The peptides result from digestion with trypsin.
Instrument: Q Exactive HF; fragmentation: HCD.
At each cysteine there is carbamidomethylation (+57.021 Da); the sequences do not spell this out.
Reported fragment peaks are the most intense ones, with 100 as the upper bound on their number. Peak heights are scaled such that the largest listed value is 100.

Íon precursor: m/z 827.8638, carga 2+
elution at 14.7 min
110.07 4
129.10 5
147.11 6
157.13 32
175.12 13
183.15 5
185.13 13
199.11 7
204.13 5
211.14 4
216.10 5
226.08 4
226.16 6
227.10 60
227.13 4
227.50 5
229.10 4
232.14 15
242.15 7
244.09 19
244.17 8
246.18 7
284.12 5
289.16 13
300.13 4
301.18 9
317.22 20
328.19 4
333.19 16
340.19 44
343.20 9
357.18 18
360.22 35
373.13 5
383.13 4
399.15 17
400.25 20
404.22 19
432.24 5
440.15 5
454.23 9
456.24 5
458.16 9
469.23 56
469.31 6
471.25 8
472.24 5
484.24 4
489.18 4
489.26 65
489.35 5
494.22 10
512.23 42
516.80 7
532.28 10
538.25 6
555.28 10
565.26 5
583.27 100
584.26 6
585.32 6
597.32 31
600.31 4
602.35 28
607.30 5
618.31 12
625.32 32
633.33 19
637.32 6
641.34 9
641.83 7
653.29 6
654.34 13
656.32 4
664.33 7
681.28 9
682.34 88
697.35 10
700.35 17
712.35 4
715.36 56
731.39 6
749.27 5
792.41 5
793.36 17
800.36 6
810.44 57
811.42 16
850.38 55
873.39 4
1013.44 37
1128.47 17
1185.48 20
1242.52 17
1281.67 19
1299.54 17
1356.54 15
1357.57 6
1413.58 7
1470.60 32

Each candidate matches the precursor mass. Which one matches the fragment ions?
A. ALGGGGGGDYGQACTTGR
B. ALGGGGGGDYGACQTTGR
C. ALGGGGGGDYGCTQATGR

Candidate C: ALGGGGGGDYGCTQATGR. The matched b and y ions number 15 for A, 15 for B and 18 for C.

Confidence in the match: 0.99
Assigned peaks: 850.38: y8, 1013.44: y9, 1470.60: y16, 157.13: a2, 1185.48: y11, 633.33: y6, 404.22: y4, 1242.52: y12, 1128.47: y10, 1299.54: y13, 793.36: y7, 333.19: y3, 1356.54: y14, 232.14: y2, 185.13: b2, 175.12: y1, 532.28: y5, 242.15: b3, 1413.58: y15